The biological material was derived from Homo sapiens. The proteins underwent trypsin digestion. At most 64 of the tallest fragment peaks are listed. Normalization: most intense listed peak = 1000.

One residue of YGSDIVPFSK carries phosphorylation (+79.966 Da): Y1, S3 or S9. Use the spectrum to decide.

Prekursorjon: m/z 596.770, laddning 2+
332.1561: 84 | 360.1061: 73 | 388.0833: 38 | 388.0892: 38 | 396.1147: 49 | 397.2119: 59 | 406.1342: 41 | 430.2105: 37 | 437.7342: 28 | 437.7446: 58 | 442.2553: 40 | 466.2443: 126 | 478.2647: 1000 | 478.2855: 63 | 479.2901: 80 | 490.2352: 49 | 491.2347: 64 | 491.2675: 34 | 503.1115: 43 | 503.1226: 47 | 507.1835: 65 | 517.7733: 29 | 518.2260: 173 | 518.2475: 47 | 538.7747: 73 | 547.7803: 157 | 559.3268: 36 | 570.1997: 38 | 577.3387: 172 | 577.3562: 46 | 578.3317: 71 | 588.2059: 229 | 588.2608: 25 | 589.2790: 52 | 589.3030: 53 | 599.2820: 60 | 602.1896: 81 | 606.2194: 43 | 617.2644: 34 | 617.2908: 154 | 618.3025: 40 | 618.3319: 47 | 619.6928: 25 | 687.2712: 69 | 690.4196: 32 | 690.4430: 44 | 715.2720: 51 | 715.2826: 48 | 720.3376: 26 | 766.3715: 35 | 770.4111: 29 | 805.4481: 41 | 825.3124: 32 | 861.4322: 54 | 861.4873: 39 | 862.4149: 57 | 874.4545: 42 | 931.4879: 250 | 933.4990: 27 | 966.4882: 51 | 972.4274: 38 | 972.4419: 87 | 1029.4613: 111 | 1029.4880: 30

Supporting ion data: y8 at 972.4419 and y9 at 1029.4613. Fit: S3, not Y1. S3, not S9, is consistent with y4 at 478.2647, y5 at 577.3387 and b6 at 715.2720. Site: S3. Peptide: YGS[+79.9663]DIVPFSK.

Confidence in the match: very high
Explained peaks: 388.0892 (b3); 396.1147 (internal S[+79.9663]DI); 437.7342 (y8-H3PO4++); 466.2443 (y9-H3PO4++); 478.2647 (y4); 503.1226 (b4); 518.2260 (b5-H3PO4); 547.7803 (precursor-H3PO4++); 559.3268 (y5-H2O); 577.3387 (y5); 588.2608 (precursor-NH3++); 617.2908 (b6-H3PO4); 687.2712 (a6); 690.4196 (y6); 715.2720 (b6); 805.4481 (y7); 874.4545 (y8-H3PO4); 931.4879 (y9-H3PO4); 972.4419 (y8); 1029.4613 (y9)